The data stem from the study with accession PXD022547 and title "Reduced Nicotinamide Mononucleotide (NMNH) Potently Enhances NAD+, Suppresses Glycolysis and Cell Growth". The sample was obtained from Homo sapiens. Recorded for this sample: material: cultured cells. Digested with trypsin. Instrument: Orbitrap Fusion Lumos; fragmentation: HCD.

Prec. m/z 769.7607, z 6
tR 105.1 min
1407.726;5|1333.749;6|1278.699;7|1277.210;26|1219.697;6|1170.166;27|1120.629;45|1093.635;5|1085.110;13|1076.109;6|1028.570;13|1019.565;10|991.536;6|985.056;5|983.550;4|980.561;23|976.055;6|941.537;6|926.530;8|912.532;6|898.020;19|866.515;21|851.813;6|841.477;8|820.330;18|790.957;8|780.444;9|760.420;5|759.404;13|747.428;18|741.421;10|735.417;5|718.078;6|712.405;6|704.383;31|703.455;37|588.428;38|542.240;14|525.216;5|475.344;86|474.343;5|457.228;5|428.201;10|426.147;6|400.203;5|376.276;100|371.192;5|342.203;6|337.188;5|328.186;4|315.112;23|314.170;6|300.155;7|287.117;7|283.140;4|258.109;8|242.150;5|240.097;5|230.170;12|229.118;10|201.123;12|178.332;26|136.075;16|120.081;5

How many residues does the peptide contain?
36 residues.

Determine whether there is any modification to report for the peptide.
The answer is yes: a TMT 6/10/11-plex tag on K8, a TMT 6/10/11-plex tag on K10, carbamidomethylation on C29 and a TMT 6/10/11-plex tag on K36.

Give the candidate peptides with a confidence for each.
STSIQSFK[+229.1629]DK[+229.1629]TISSSLAVVDLIDAIQPGC[+57.0215]INYDLVK[+229.1629] (confident)

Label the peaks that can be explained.
120.081  immonium F
136.075  immonium Y
201.123  SI internal
229.118  DL internal
230.170  intact tag
242.150  IQ internal
258.109  b3-H2O+
283.140  QPG internal
300.155  IDA internal
314.170  VVD internal
315.112  PGC[+57.0215] internal
328.186  VDL internal
342.203  DLI internal
371.192  b4-H2O+
376.276  y1+
457.228  DLID internal
475.344  y2+
542.240  PGC[+57.0215]IN internal
588.428  y3+
703.455  y4+
704.383  y10++
747.428  b17+++
759.404  y11-H2O++
780.444  b18+++
790.957  b10++
841.477  b11++
851.813  b20+++
866.515  y5+
898.020  b12++
941.537  b13++
976.055  b14-H2O++
980.561  y6+
985.056  b14++
1019.565  b15-H2O++
1028.570  b15++
1076.109  b16-H2O++
1085.110  b16++
1093.635  y7+
1120.629  b17++
1170.166  b18++
1219.697  b19++
1277.210  b20++
1333.749  b21++

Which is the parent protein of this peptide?
Plastin-3 (PLS3, P13797), residues 538 to 573.

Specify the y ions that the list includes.
y1, y2, y3, y4, y5, y6, y7 and y10.

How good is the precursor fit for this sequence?
m/z calculated: 769.7620. Resulting error: -1.7 ppm.